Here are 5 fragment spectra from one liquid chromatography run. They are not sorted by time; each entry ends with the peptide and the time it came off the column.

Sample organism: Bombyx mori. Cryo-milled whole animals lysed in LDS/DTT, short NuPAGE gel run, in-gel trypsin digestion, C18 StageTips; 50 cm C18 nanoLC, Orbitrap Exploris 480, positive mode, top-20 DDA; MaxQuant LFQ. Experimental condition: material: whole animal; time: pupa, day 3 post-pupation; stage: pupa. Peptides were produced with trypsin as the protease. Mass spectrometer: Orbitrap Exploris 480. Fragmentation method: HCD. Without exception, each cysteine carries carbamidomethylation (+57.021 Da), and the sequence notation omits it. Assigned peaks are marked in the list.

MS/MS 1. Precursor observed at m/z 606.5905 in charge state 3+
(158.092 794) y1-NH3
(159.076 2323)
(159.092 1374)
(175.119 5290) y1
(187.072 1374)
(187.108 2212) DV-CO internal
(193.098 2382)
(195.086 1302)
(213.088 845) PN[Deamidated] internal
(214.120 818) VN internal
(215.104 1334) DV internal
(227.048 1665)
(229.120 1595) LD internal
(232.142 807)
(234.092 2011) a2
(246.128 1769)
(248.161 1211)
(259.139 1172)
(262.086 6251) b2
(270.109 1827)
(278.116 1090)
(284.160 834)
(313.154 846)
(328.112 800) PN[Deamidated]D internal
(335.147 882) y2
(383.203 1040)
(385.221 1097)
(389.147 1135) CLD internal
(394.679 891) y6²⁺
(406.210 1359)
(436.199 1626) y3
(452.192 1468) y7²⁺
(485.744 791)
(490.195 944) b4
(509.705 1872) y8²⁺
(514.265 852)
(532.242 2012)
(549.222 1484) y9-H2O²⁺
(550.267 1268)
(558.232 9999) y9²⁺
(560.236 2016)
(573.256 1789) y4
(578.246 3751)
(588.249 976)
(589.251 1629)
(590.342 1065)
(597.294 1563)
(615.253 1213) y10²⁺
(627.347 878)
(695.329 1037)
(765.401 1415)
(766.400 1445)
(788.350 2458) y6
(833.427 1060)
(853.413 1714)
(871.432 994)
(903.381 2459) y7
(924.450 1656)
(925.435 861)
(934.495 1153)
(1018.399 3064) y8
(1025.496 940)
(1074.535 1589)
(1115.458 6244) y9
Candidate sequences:
1) TCLDVNPN[Deamidated]DSQHTCR: 99%
Eluted at 40.4 min

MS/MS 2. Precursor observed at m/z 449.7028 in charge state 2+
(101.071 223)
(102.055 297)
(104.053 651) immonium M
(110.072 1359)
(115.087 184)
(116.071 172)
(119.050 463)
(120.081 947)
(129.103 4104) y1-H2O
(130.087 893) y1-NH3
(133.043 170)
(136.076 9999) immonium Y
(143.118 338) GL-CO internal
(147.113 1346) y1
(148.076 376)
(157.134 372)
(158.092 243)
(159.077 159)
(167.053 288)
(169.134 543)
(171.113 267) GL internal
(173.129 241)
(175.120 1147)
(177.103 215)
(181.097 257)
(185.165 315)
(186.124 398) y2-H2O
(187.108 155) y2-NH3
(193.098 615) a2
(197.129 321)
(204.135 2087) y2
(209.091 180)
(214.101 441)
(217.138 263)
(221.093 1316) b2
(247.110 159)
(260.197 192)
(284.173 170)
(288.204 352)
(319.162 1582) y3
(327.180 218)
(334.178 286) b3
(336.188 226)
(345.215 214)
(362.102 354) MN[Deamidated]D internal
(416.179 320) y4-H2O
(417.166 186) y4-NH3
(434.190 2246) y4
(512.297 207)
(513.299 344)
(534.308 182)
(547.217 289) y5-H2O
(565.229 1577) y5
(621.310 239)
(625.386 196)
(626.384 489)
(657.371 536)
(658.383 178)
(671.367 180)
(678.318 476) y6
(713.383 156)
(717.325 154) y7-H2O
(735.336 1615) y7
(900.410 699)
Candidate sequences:
1) YGLMN[Deamidated]DGK: 99%
Eluted at 47.3 min

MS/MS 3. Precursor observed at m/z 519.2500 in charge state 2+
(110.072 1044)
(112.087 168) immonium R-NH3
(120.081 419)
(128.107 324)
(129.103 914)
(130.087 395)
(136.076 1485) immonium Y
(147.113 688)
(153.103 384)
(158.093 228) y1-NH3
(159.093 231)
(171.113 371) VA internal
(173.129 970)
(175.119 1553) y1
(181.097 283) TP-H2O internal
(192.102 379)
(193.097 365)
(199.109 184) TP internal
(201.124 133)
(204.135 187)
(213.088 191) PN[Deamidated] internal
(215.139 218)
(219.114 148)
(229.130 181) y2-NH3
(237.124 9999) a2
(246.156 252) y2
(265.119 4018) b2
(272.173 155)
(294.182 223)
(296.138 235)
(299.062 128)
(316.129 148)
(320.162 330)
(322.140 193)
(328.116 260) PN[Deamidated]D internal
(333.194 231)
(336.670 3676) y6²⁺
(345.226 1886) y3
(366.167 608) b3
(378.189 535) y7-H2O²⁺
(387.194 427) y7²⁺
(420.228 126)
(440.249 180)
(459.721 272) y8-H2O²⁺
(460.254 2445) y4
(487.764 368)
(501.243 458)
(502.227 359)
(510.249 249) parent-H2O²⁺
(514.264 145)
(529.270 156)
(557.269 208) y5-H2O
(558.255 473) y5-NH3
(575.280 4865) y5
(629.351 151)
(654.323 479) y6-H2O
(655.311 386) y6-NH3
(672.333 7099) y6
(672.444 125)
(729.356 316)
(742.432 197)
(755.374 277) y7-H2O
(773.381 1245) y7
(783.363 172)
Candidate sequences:
1) TYTPN[Deamidated]DVAR: 99%
Eluted at 35.6 min

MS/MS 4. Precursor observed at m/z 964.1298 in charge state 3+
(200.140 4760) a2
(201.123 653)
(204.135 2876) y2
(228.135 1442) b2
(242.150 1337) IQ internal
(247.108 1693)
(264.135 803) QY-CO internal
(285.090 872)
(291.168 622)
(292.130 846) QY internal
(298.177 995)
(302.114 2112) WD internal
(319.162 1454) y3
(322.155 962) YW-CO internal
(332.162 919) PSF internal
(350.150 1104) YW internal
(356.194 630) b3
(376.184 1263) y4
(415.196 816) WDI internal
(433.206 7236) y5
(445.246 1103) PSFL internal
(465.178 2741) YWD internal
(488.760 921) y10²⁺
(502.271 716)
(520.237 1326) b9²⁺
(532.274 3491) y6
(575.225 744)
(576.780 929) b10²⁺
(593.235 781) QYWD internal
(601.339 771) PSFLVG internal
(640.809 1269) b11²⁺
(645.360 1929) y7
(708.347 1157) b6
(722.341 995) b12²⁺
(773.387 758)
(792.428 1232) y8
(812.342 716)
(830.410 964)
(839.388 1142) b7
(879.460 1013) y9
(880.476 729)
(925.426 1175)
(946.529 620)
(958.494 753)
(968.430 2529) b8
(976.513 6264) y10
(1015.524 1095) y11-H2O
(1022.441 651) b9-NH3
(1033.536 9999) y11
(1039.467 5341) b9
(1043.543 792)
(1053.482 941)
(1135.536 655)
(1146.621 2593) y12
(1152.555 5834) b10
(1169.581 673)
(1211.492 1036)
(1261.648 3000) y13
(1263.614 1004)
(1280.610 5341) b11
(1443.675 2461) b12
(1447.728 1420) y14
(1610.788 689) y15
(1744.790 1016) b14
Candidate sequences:
1) NIQTNHMEALQYWDIGPSFLVGGN[Deamidated]GK: 99%
Eluted at 111.4 min

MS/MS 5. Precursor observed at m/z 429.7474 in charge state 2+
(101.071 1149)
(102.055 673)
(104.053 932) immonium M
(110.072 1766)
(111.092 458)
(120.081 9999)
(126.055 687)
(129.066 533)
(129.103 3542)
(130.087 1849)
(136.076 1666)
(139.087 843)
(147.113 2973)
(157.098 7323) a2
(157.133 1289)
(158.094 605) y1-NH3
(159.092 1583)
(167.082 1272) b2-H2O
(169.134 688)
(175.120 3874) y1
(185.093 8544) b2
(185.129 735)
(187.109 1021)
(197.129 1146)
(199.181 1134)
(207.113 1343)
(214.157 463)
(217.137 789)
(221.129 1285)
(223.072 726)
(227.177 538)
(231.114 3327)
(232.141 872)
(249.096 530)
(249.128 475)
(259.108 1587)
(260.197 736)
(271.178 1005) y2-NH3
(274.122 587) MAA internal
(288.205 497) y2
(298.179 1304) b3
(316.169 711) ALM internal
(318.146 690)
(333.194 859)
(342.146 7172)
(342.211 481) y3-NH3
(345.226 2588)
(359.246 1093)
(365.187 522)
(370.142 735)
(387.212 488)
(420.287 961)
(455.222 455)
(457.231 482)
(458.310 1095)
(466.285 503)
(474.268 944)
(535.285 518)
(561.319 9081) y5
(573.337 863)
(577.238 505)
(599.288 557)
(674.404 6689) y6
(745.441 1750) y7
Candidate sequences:
1) [Acetyl]-AALMAAIR: 85%
Eluted at 77.1 min